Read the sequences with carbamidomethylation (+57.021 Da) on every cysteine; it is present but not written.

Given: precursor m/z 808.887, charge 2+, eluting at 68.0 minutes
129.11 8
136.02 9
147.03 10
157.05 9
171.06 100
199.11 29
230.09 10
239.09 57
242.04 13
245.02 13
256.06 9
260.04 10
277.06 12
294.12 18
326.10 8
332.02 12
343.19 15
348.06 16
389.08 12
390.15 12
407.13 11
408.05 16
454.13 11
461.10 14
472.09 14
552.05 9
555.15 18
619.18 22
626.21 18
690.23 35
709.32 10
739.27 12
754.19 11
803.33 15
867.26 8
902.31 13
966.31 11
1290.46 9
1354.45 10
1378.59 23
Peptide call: VVGSDEYLAM(ox)ELM(ox)K 99%
Elemental formula: C69H113N15O25S2
Explained intensity: 39%
Cleavages seen: 8 of 13
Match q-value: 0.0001
From protein: Uncharacterized protein ORF127 (ORF127, F1D1F0)
Protein positions: 278-291
Residues the ladder does not order: D5-Y7, A9-E11
Assignments:
129.11 8 y1-H2O
136.02 9 Imm-Y
147.03 10 y1
157.05 9 unknown
171.06 100 a2
199.11 29 b2
230.09 10 unknown
239.09 57 unknown
242.04 13 unknown
245.02 13 unknown
256.06 9 b3
260.04 10 unknown
277.06 12 y2-NH3
294.12 18 y2
326.10 8 unknown
332.02 12 unknown
343.19 15 b4
348.06 16 unknown
389.08 12 y3-H2O
390.15 12 y3-NH3
407.13 11 y3
408.05 16 unknown
454.13 11 unknown
461.10 14 unknown
472.09 14 unknown
552.05 9 unknown
555.15 18 unknown
619.18 22 unknown
626.21 18 unknown
690.23 35 unknown
709.32 10 unknown
739.27 12 unknown
754.19 11 y6
803.33 15 unknown
867.26 8 y7
902.31 13 unknown
966.31 11 unknown
1290.46 9 unknown
1354.45 10 unknown
1378.59 23 unknown

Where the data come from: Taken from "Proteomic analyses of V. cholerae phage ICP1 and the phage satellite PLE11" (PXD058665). Species in the dataset: Vibrio cholerae O1 biovar El Tor str. N16961 and Vibrio phage ICP1_2006_E. The sample: strain: ICP1_2006_Dha_E deltaCRISPR deltacas2-3; material: purified ICP1 virions; genotype: PLE-negative host; treatment: infection with ICP1_2006_Dha_E deltaCRISPR deltacas2-3 at MOI 2.5. Proteins were proteolysed with trypsin. Fragment spectra were generated by HCD and measured on Orbitrap Fusion Lumos. Fragment tolerance: 0.5 m/z.